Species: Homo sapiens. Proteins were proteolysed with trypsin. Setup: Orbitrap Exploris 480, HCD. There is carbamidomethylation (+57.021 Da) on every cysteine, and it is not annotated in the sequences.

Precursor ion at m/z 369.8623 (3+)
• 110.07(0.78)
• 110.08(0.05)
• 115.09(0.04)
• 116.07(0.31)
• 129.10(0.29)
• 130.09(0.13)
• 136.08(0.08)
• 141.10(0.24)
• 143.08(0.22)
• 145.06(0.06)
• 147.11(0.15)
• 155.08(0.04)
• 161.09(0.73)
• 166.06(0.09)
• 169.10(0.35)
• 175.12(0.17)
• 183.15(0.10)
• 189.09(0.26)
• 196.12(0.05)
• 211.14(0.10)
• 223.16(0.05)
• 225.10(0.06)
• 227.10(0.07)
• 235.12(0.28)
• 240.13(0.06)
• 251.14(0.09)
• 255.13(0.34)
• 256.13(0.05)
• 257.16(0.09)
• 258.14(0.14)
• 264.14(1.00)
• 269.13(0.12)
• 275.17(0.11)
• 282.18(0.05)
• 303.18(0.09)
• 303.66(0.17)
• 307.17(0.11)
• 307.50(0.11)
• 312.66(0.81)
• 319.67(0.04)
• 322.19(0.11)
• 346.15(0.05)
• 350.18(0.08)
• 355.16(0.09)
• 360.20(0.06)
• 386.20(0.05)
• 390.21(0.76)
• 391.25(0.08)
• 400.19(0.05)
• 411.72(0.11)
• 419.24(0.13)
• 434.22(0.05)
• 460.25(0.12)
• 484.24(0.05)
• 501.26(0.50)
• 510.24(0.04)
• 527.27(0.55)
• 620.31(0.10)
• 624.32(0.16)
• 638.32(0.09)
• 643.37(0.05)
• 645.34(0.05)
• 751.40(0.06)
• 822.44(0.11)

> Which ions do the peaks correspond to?
147.11 -> y1 | 275.17 -> y2 | 501.26 -> y4 | 251.14 -> y4(2+) | 638.32 -> y5 | 319.67 -> y5(2+) | 751.40 -> y6 | 822.44 -> y7 | 411.72 -> y7(2+) | 460.25 -> y8(2+) | 307.17 -> y8(3+) | 189.09 -> b2 | 129.10 -> y1-H2O | 130.09 -> y1-NH3 | 257.16 -> y2-H2O | 386.20 -> y3-H2O | 620.31 -> y5-H2O | 161.09 -> a2 | 258.14 -> a3 | 282.18 -> int. PAL | 322.19 -> int. ALH | 355.16 -> int. PEQ | 419.24 -> int. PALH | 110.07 -> imm H | 307.50 -> y8(3+) M+1

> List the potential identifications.
TSPALHPEQK
Posterior probability: 99%